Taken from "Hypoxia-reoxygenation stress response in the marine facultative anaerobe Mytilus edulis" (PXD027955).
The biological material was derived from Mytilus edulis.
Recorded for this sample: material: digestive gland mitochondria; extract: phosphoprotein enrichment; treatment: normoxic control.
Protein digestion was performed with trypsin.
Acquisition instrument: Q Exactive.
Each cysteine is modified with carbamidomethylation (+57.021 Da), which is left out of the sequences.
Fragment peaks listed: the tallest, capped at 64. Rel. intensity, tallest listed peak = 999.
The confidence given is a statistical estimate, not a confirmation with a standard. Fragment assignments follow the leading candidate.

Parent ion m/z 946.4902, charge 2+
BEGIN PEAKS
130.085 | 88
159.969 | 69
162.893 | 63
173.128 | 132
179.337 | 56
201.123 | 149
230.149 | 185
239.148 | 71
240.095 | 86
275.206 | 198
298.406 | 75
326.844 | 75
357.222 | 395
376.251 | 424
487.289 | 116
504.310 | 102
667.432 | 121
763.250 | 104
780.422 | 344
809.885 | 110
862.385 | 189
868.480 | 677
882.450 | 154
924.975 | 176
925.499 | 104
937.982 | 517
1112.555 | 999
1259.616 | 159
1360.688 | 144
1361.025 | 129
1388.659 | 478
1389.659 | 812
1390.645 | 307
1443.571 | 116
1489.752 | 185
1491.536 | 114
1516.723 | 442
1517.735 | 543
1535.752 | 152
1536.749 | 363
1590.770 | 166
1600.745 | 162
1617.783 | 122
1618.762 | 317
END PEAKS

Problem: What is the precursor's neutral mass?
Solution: Subtract 1.00728 from the m/z and multiply the result by 2: 1890.966 Da.

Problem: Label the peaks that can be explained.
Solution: 130.09 y1-NH3 | 173.13 a2 | 201.12 b2 | 230.15 internal-TK | 275.21 y2 | 357.22 b3 | 376.25 y3 | 487.29 y4-NH3 | 504.31 y4 | 780.42 y6 | 868.48 b8 | 937.98 parent-NH3++ | 1112.56 b10 | 1259.62 b11 | 1388.66 b12 | 1516.72 b13 | 1517.74 y13-H2O | 1535.75 y13 | 1600.75 b14-NH3 | 1617.78 b14

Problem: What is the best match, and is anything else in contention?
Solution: TVRPLVSDEDFEQTKK
Est. probability: 0.99

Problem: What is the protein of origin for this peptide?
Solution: NADH dehydrogenase [ubiquinone] iron-sulfur protein 4, mitochondrial (MEDL_4373, A0A8S3Q3B8), residues 54 to 69.

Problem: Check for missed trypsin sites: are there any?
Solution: 1 missed, following K15.

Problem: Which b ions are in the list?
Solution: b2, b3, b8, b10, b11, b12, b13 and b14.